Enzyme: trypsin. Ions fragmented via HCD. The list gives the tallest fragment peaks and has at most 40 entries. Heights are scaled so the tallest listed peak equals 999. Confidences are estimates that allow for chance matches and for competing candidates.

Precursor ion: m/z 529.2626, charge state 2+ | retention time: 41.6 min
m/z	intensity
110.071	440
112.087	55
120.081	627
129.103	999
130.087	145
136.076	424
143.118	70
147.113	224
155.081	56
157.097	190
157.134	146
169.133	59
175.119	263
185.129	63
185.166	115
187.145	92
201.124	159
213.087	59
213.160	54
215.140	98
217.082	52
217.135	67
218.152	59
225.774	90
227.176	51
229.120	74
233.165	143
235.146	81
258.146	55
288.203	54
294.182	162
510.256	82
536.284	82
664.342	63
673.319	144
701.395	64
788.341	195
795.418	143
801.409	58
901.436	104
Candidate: GVLDYSEFK, firm, 99%
Mods: none; Chemical formula: C49H72N10O16; Monoisotopic mass: 1056.5128 Da; Share of listed intensity explained: 61%; Cleavages seen: 6 of 8
Assignments: imm(F) at 120.08 | a2 at 129.10 | y1-NH3 at 130.09 | imm(Y) at 136.08 | y1 at 147.11 | b2 at 157.10 | VL-CO internal at 185.17 | LD-CO internal at 201.12 | VL internal at 213.16 | SE internal at 217.08 | LD internal at 229.12 | y2 at 294.18 | y4 at 510.26 | y5 at 673.32 | y6 at 788.34 | y7 at 901.44